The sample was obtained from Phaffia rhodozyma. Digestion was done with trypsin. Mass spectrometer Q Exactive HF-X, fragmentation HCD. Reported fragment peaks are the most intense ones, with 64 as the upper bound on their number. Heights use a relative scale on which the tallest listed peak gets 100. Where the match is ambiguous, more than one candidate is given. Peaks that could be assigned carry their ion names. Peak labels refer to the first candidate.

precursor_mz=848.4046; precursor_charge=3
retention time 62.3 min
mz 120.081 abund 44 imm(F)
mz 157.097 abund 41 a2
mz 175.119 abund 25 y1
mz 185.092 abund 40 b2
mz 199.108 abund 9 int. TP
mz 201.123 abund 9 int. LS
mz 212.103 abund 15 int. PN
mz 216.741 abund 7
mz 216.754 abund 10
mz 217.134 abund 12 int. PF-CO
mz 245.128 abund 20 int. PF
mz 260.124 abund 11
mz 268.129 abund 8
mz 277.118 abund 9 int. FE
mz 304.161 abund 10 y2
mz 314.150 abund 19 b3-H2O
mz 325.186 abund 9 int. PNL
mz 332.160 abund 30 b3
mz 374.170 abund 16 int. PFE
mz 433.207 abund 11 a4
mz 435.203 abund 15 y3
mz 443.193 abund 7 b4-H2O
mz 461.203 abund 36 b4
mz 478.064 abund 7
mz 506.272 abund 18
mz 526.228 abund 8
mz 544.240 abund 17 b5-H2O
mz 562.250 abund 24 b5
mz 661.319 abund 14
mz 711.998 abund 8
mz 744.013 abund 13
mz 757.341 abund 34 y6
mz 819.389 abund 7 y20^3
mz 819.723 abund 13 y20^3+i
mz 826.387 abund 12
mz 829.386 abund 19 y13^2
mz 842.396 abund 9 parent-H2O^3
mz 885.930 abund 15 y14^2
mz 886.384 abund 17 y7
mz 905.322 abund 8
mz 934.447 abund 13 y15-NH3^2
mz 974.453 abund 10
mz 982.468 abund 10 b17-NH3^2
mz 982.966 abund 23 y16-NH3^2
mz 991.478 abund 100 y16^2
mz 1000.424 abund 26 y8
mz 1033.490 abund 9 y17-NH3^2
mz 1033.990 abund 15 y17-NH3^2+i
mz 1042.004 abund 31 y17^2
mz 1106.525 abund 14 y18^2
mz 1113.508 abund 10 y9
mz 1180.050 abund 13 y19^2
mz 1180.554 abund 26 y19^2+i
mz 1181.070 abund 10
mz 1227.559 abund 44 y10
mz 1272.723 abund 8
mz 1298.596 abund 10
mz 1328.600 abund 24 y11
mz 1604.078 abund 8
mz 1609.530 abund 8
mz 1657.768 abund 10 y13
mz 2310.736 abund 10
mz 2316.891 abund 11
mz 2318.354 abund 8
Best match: SPFETPNLSK[GG]TNLNEGHQMER
Reliability: very strong
Molecular formula: C106H167N33O38S
Calculated mass: 2542.1870 Da
Error: +1.9 ppm
Intensity explained: 81%
Bond coverage: 16 of 20
Protein: Tetraspanin/Peripherin (A0A0F7SK86)
Location: 479-499
Taxon: Phaffia rhodozyma